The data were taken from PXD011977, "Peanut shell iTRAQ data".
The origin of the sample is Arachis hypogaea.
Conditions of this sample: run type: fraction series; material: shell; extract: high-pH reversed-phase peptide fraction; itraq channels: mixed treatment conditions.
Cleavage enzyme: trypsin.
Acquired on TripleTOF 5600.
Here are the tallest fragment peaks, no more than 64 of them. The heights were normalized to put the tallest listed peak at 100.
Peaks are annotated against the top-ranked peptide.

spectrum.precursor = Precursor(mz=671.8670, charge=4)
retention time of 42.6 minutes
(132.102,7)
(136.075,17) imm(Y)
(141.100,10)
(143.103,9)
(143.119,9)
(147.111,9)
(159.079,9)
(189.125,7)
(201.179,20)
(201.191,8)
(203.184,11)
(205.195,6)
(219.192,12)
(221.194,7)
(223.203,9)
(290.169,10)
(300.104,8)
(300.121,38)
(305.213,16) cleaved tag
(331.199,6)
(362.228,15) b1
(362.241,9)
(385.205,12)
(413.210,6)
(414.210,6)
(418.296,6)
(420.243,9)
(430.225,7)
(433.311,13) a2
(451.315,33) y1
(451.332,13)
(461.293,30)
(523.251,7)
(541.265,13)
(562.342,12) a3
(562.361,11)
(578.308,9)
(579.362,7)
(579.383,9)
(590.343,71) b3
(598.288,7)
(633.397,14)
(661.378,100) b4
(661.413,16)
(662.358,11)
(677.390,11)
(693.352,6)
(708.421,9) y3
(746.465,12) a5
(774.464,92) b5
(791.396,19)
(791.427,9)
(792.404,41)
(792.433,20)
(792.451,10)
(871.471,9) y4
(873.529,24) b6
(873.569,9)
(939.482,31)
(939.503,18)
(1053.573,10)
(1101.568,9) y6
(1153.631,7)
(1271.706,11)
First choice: (itraq8)-GVEALVPSDLQGLTEYEQK(itraq8) (secure)
PTMs: an iTRAQ 8-plex tag on the N-terminus and an iTRAQ 8-plex tag on K19
Monoisotopic mass: 2683.4530 Da
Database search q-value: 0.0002